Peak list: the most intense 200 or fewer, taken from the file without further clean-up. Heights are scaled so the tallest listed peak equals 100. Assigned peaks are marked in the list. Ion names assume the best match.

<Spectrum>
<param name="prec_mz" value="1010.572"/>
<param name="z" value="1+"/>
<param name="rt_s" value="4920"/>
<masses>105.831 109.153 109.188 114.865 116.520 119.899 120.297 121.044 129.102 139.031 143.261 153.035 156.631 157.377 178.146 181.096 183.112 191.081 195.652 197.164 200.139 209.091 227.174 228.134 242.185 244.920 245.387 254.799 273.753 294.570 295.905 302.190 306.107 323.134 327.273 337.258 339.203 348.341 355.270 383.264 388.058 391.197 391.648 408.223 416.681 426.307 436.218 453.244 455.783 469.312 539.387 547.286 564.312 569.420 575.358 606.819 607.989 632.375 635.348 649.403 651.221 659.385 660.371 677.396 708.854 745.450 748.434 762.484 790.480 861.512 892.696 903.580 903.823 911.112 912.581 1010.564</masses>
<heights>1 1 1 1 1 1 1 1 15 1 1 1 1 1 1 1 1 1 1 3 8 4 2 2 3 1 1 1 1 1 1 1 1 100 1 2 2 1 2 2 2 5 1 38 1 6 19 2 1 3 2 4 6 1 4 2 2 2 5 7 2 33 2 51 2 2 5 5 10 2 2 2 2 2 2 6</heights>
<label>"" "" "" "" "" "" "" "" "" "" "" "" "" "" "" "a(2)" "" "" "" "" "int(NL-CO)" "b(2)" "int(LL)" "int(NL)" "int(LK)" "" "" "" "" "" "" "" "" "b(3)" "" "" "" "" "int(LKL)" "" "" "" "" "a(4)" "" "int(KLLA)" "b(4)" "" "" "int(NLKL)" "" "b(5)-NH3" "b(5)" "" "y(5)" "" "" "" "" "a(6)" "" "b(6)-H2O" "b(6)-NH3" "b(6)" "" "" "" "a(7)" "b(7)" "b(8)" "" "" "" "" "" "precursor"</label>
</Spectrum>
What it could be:
* [Gln->pyro-Glu]-QPNLKLLAM (very high, 99%)
Monoisotopic mass: 1009.5630 Da
Taxon: Homo sapiens
Measured neutral mass: 1009.565 Da

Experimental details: The sample was prepared from Homo sapiens. The peptides were analyzed without enzymatic digestion. Measured on Orbitrap Fusion Lumos.